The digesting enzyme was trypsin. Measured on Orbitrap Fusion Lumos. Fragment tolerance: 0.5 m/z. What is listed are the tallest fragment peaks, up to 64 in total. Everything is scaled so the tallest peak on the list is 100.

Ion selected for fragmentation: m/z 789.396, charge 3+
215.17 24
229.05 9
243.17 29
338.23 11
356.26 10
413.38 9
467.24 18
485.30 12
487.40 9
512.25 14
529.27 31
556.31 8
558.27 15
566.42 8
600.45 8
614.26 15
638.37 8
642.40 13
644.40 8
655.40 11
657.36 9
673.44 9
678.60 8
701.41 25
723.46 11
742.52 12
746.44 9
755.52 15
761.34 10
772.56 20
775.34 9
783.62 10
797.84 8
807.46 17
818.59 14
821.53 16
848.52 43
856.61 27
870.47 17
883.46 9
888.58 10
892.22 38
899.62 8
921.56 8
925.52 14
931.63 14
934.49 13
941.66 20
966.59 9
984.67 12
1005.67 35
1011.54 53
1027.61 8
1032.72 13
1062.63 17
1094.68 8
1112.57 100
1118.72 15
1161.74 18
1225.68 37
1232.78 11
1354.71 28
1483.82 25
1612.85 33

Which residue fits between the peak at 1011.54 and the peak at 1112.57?
Between the peaks lies a gap of 101.03, matching threonine (T), for which the residue mass is 101.05.

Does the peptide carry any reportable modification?
Nope.

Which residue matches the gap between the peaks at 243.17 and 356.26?
Between the peaks lies a gap of 113.09, matching leucine or isoleucine (L/I), for which the residue mass is 113.08.

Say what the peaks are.
a2 (215.17) | b2 (243.17) | b3-H2O (338.23) | b3 (356.26) | b4-H2O (467.24) | b4 (485.30) | b5-H2O (566.42) | y6 (614.26) | b6-NH3 (638.37) | b6 (655.40) | b12²⁺ (678.60) | y7 (701.41) | y13²⁺ (742.52) | y20³⁺ (746.44) | precursor-H2O³⁺ (783.62) | y8 (848.52) | y15²⁺ (856.61) | y16²⁺ (892.22) | y17²⁺ (941.66) | y18²⁺ (1005.67) | y9 (1011.54) | y19²⁺ (1062.63) | y10 (1112.57) | y11 (1225.68) | y12 (1354.71) | y13 (1483.82) | y14 (1612.85)

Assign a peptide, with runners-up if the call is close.
1) ELLEVAVEEEITYFSTHASAK (99%)